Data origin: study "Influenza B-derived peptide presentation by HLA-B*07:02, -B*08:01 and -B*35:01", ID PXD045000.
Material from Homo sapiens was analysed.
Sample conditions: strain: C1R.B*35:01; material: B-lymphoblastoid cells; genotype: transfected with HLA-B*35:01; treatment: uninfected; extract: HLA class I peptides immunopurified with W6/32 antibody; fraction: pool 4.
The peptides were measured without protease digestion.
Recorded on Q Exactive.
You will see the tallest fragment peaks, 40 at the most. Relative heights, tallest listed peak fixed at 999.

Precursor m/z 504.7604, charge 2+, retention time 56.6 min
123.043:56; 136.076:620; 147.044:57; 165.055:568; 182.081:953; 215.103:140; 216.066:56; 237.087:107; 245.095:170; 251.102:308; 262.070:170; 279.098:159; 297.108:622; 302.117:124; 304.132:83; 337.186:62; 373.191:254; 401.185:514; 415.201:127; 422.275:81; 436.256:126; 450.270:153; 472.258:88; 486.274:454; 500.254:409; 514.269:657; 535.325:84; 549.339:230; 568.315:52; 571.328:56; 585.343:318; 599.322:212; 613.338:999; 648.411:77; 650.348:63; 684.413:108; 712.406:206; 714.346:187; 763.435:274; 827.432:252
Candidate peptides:
- LPM(ox)GVVVDY (almost certain)
Molecular formula: C46H73N9O14S
Calculated monoisotopic mass: 1007.4998 Da
Precursor error: +6.4 ppm
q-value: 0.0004
Taxon: Homo sapiens
Residues whose order the peaks leave open: L1-G4
Interpreted peaks:
ion	m/z
b6	613.338
y1	182.081
b5	514.269
y2	297.108
immonium Y	136.076
int PM(ox)GV	401.185
a5	486.274
int PM(ox)GVV	500.254
a6	585.343
b8-CH4SO	763.435
b8	827.432
b6-CH4SO	549.339
int PM(ox)GVVV	599.322
b7	712.406
int PM(ox)	245.095
y2-H2O	279.098
b5-CH4SO	450.270
int VD	215.103
b4	415.201
int PM(ox)G	302.117
a7	684.413
int M(ox)GV	304.132
b7-CH4SO	648.411